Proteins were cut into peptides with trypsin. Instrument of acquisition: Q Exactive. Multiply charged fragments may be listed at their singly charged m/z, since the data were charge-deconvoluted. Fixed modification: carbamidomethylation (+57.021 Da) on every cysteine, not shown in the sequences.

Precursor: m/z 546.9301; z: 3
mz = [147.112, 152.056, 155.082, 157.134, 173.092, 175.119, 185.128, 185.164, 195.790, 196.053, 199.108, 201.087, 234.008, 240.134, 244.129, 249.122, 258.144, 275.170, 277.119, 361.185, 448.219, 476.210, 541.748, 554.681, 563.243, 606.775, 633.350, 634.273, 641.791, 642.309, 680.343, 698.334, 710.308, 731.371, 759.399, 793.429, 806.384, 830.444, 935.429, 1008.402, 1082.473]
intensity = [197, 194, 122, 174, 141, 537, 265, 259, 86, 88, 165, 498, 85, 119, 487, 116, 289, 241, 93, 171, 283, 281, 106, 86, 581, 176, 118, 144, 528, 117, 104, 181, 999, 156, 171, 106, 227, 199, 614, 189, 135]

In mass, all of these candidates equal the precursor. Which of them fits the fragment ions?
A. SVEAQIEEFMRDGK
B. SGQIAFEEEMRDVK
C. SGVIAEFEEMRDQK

Chosen: C (SGVIAEFEEMRDQK). Matches among the b and y ions: 1 for A, 1 for B and 8 for C.

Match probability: 0.99
Explained peaks: 147.112 y1 | 244.129 b3 | 258.144 y2-NH3 | 275.170 y2 | 541.748 y8 2+ | 641.791 y10 2+ | 698.334 y11 2+ | 806.384 y6 | 935.429 y7